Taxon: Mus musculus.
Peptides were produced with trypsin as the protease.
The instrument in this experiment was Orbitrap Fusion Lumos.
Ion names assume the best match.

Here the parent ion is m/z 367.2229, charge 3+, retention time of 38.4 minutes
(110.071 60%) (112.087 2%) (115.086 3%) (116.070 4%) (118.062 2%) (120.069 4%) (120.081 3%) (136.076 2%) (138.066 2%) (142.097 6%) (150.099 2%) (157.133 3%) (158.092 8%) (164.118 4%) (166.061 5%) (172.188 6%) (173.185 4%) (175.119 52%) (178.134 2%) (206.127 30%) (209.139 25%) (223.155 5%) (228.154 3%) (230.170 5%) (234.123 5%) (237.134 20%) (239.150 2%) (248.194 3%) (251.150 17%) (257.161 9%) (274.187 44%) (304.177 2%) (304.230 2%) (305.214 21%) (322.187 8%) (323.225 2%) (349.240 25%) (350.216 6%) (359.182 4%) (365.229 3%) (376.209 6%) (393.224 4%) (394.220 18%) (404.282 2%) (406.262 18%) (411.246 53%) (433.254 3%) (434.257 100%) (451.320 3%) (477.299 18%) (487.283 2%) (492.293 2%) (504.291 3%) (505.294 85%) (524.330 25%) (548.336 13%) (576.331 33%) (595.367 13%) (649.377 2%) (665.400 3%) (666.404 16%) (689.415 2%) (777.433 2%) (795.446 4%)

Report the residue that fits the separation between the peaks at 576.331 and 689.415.
That is a gap of 113.084, so it matches leucine or isoleucine (L/I) (residue mass 113.084).

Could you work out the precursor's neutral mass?
1098.647 Da, i.e. (m/z − 1.00728) × 3.

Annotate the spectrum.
{"175.119": "y1 +R", "274.187": "y2 +V", "411.246": "y3 +H", "206.127": "y3²⁺", "524.330": "y4 +L", "595.367": "y5 +A", "666.404": "y6 +A", "434.257": "b1 +(+304.21)-E", "505.294": "b2 +A", "576.331": "b3 +A", "689.415": "b4 +L", "158.092": "y1-NH3", "257.161": "y2-NH3", "394.220": "y3-NH3", "649.377": "y6-NH3", "487.283": "b2-H2O", "406.262": "a1", "477.299": "a2", "548.336": "a3", "209.139": "int HV-CO", "223.155": "int LH-CO", "237.134": "int HV", "251.150": "int LH", "322.187": "int ALH", "350.216": "int LHV", "393.224": "int AALH", "110.071": "Imm-H", "112.087": "Imm-R-NH3", "305.214": "whole tag"}

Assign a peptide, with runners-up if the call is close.
(+304.21)-EAALHVR
Est. probability: 0.99

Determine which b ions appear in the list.
b1, b2, b3 and b4.

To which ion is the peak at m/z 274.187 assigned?
m/z 274.187 is due to y2, that is, the last 2 residues (VR), charge 1+.